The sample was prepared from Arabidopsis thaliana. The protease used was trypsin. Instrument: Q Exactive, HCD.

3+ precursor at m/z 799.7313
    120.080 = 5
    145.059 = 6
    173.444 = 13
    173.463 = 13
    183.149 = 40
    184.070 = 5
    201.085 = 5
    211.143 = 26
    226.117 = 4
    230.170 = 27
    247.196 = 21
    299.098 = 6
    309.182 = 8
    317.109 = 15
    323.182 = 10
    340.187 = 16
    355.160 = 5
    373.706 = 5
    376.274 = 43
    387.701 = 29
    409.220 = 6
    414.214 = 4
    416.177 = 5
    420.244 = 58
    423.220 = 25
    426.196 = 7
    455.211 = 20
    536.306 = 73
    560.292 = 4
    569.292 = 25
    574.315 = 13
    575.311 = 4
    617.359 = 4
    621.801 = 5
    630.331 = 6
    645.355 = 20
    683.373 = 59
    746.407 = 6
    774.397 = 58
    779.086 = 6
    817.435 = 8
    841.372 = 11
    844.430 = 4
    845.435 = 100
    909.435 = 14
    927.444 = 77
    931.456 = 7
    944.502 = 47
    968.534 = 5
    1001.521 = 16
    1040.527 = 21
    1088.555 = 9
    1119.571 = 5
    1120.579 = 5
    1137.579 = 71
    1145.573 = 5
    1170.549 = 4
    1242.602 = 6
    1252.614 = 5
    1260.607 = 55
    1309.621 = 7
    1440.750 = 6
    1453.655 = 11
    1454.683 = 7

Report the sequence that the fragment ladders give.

Precursor m/z 799.7313 at 3+ works out to 2396.172 Da neutral mass.

Beginning at water plus a proton (19.018), read the y ions from the C-terminus:
y1 376.274: +357.256 = K(+229.16)
y2 536.306: +160.032 = C(+57.02)
y3 683.373: +147.067 = F
y5 927.444: +244.071 = perhaps D + E, or M(+15.99) + P (order unknown)
y6 1040.527: +113.083 = L/I
y7 1137.579: +97.052 = P
y8 1252.614: +115.035 = D
y9 1309.621: +57.007 = G
Whole peptide (MH+) minus the last y ion: 1087.56 = a gap that this step does not resolve

The b-ion series, read from the N-terminus, with a start of 1.007 (one proton):
b1 420.244: +419.237 = W(+3.99) with the terminal +229.16
b3 574.315: +154.071 = perhaps G + P (order unknown)
b4 645.355: +71.040 = A
b5 774.397: +129.042 = E
b6 845.435: +71.038 = A
b7 944.502: +99.067 = V
b8 1001.521: +57.019 = G
b9 1088.555: +87.034 = S
b10 1145.573: +57.018 = G
b11 1260.607: +115.034 = D

Reading, N- to C-terminus: (+229.16)-W(+3.99)<154.071>AEAVGSGDPL<244.071>FC(+57.02)K(+229.16) (unresolved stretches are given as masses). L = Leu or Ile.

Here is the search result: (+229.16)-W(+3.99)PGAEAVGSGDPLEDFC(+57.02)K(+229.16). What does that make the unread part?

154.071 Da is PG, whose residues add up to 154.074.
244.071 Da is ED, whose residues add up to 244.070.
Whole peptide: calculated 2396.172 Da, measured 2396.172.

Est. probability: 90%
Identified fragments:
- 845.435: b6
- 927.444: y5
- 536.306: y2
- 1137.579: y7
- 683.373: y3
- 774.397: b5
- 420.244: b1
- 1260.607: b11
- 944.502: b7
- 376.274: y1
- 183.149: PL-CO internal
- 230.170: tag ion
- 211.143: PL internal
- 569.292: y7^2+
- 1040.527: y6
- 645.355: b4
- 455.211: DPLE internal
- 340.187: PLE internal
- 1001.521: b8
- 317.109: GSGD internal
- 909.435: y5-H2O
- 574.315: b3
- 1088.555: b9
- 817.435: a6
- 426.196: PGAEA internal
- 1309.621: y9
- 746.407: a5
- 1242.602: b11-H2O
- 145.059: GS internal
- 1120.579: y7-H2O iso1
- 120.080: Imm-F
- 1252.614: y8
- 355.160: PGAE internal
- 201.085: AE internal
- 1145.573: b10
- 1119.571: y7-H2O
- 226.117: PGA internal
- 617.359: a4
- 560.292: y7-H2O^2+